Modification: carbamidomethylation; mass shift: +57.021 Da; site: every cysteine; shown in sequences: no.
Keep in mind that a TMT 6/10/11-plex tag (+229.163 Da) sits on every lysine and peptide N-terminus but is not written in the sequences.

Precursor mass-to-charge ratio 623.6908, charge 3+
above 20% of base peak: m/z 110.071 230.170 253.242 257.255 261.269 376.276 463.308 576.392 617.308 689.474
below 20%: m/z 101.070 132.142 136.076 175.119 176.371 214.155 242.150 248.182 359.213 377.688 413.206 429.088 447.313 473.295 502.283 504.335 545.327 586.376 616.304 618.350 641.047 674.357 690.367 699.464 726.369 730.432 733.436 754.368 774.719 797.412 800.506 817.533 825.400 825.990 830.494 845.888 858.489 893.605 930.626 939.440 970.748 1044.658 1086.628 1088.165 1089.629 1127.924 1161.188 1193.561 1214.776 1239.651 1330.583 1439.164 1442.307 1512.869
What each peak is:
mz,ion
101.070,Imm-Q
110.071,Imm-H
214.155,internal IQ-CO
230.170,tag ion
242.150,internal IQ
376.276,y1
377.688,b5(2+)
413.206,b6(2+)
463.308,y2
502.283,b3
576.392,y3
617.308,b4
689.474,y4
726.369,a5
754.368,b5
797.412,a6
800.506,y5-NH3
817.533,y5
825.400,b6
930.626,y6
939.440,b7
1044.658,y7
Possible peptides: {"SNADHANIQIISK": "99%"}
Cleavages seen: 10 of 12; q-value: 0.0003; Precursor neutral mass: 1868.051 Da; Stretches of unproven order: S1-A3

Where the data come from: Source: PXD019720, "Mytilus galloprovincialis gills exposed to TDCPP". Source organism: Mytilus galloprovincialis. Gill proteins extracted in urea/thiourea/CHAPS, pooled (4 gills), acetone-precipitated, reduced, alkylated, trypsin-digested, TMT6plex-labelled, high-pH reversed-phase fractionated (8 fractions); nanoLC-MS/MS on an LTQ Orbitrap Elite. Recorded for this sample: run type: fraction series; material: gills; mixed conditions: control, solvent control (acetone) and TDCPP 10 µg/L at 7 and 28 days; extract: high pH reversed-phase peptide fraction; fraction: fraction 5. Proteolysis was carried out with trypsin. The data come from LTQ Orbitrap Elite.